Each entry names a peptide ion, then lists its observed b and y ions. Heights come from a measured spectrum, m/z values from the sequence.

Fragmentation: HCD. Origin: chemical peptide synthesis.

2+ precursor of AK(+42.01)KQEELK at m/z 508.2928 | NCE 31
pic 147.113 intensité 84.0 "y1"
pic 242.150 intensité 97.0 "b2"
pic 260.197 intensité 28.0 "y2"
pic 378.698 intensité 7.0 "b6++"
pic 389.239 intensité 6.0 "y3"
pic 472.774 intensité 37.0 "y7++"
pic 518.282 intensité 9.0 "y4"
pic 627.346 intensité 5.0 "b5"
pic 646.341 intensité 35.0 "y5"
pic 756.389 intensité 27.0 "b6"
pic 774.436 intensité 100.0 "y6"
pic 869.473 intensité 20.0 "b7"

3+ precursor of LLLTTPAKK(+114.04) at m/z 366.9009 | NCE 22
pic 227.175 intensité 66.0 "b2"
pic 261.156 intensité 4.0 "y1"
pic 279.174 intensité 26.0 "y4++"
pic 329.698 intensité 24.0 "y5++"
pic 340.259 intensité 3.0 "b3"
pic 380.222 intensité 3.0 "y6++"
pic 389.251 intensité 6.0 "y2"
pic 436.764 intensité 8.0 "y7++"
pic 441.307 intensité 3.0 "b4"
pic 460.288 intensité 6.0 "y3"
pic 542.355 intensité 1.0 "b5"
pic 557.341 intensité 100.0 "y4"
pic 658.388 intensité 48.0 "y5"
pic 759.436 intensité 34.0 "y6"
pic 872.520 intensité 2.0 "y7"

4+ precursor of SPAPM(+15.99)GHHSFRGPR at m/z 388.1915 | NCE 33
pic 175.119 intensité 5.0 "y1"
pic 185.092 intensité 20.0 "b2"
pic 256.129 intensité 5.0 "b3"
pic 272.172 intensité 2.5 "y2"
pic 286.156 intensité 8.8 "y7+++"
pic 316.685 intensité 2.5 "y5++"
pic 329.193 intensité 7.5 "y3"
pic 331.842 intensité 5.0 "y8+++"
pic 350.850 intensité 5.0 "y9+++"
pic 360.201 intensité 18.8 "y6++"
pic 399.861 intensité 7.5 "y10+++"
pic 428.730 intensité 43.8 "y7++"
pic 432.212 intensité 98.7 "y11+++"
pic 455.891 intensité 11.2 "y12+++"
pic 497.260 intensité 17.5 "y8++"
pic 525.771 intensité 100.0 "y9++"
pic 599.288 intensité 33.7 "y10++"
pic 647.815 intensité 11.2 "y11++"
pic 683.333 intensité 2.5 "y12++"
pic 719.395 intensité 2.5 "y6"
pic 856.454 intensité 2.5 "y7"

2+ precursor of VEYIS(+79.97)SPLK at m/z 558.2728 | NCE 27
pic 147.113 intensité 11.0 "y1"
pic 229.118 intensité 67.0 "b2"
pic 260.197 intensité 2.0 "y2"
pic 357.250 intensité 10.0 "y3"
pic 392.182 intensité 12.0 "b3"
pic 444.217 intensité 6.0 "y7++"
pic 505.266 intensité 3.0 "b4"
pic 611.280 intensité 26.0 "y5"
pic 724.364 intensité 22.0 "y6"
pic 887.427 intensité 100.0 "y7"
pic 1016.470 intensité 12.0 "y8"

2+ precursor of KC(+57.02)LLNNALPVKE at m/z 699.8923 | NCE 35
pic 276.155 intensité 100.0 "y2"
pic 289.133 intensité 11.1 "b2"
pic 372.197 intensité 8.3 "b6++"
pic 375.224 intensité 8.3 "y3"
pic 402.217 intensité 8.3 "b3"
pic 407.716 intensité 11.1 "b7++"
pic 464.258 intensité 1.4 "b8++"
pic 472.277 intensité 84.7 "y4"
pic 515.301 intensité 8.3 "b4"
pic 585.361 intensité 9.7 "y5"
pic 629.344 intensité 5.6 "b5"
pic 656.398 intensité 2.8 "y6"
pic 743.387 intensité 12.5 "b6"
pic 770.441 intensité 4.2 "y7"
pic 814.424 intensité 23.6 "b7"
pic 884.484 intensité 6.9 "y8"
pic 927.508 intensité 41.7 "b8"
pic 997.568 intensité 6.9 "y9"
pic 1024.561 intensité 2.8 "b9"
pic 1110.652 intensité 8.3 "y10"
pic 1123.629 intensité 11.1 "b10"
pic 1270.682 intensité 6.9 "y11"

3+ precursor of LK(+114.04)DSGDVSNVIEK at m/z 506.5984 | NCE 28
pic 147.113 intensité 8.0 "y1"
pic 276.155 intensité 12.0 "y2"
pic 308.158 intensité 1.0 "b5++"
pic 345.195 intensité 5.0 "y6++"
pic 356.229 intensité 9.0 "b2"
pic 365.672 intensité 11.0 "b6++"
pic 389.239 intensité 21.0 "y3"
pic 394.729 intensité 4.0 "y7++"
pic 415.206 intensité 2.0 "b7++"
pic 458.722 intensité 6.0 "b8++"
pic 471.256 intensité 5.0 "b3"
pic 488.308 intensité 11.0 "y4"
pic 515.744 intensité 2.0 "b9++"
pic 558.288 intensité 3.0 "b4"
pic 565.278 intensité 2.0 "b10++"
pic 602.351 intensité 27.0 "y5"
pic 615.310 intensité 9.0 "b5"
pic 689.383 intensité 100.0 "y6"
pic 702.852 intensité 2.0 "y12++"
pic 730.337 intensité 94.0 "b6"
pic 788.451 intensité 10.0 "y7"
pic 829.405 intensité 14.0 "b7"
pic 903.478 intensité 2.0 "y8"
pic 916.437 intensité 2.0 "b8"
pic 1030.480 intensité 4.0 "b9"
pic 1129.548 intensité 1.0 "b10"